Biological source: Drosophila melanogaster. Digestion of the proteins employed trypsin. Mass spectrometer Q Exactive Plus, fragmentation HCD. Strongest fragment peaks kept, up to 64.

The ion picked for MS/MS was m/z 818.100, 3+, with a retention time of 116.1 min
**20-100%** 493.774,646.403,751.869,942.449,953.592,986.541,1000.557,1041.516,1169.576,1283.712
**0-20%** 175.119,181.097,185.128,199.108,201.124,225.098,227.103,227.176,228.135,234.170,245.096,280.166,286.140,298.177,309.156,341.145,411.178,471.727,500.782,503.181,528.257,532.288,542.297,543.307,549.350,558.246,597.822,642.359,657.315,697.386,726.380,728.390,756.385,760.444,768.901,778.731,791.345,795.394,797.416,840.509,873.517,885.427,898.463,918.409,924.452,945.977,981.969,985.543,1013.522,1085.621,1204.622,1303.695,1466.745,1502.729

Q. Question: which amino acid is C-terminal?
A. Residue: lysine (K).

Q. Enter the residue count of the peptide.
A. Number of residues: 22.

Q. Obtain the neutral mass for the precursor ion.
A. The expression (m/z − 1.00728) × 3 evaluates to 2451.278 Da.

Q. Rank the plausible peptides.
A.
1) SHWFVVEGVQPTVPENPPPLSK(+8), 0.99

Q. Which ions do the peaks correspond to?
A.
| m/z | ion |
|---|---|
| 181.10 | internal PT-H2O |
| 199.11 | internal PT |
| 201.12 | internal TV |
| 225.10 | b2 |
| 227.10 | internal PE |
| 228.14 | internal VQ |
| 280.17 | internal PTV-H2O |
| 286.14 | internal VEG |
| 298.18 | internal PTV |
| 309.16 | internal NPP |
| 341.15 | internal PEN |
| 411.18 | b3 |
| 471.73 | b8 2+ |
| 493.77 | y9 2+ |
| 543.31 | y10 2+ |
| 549.35 | y5 |
| 558.25 | b4 |
| 642.36 | y12 2+ |
| 646.40 | y6 |
| 657.32 | b5 |
| 697.39 | y13-H2O 2+ |
| 728.39 | a6 |
| 756.39 | b6 |
| 760.44 | y7 |
| 885.43 | b7 |
| 942.45 | b8 |
| 986.54 | y9 |
| 1013.52 | a9 |
| 1041.52 | b9 |
| 1169.58 | b10 |
| 1283.71 | y12 |
| 1466.75 | b13 |

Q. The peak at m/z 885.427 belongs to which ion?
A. m/z 885.427 is b7: the first 7 residues (SHWFVVE), charge 1+.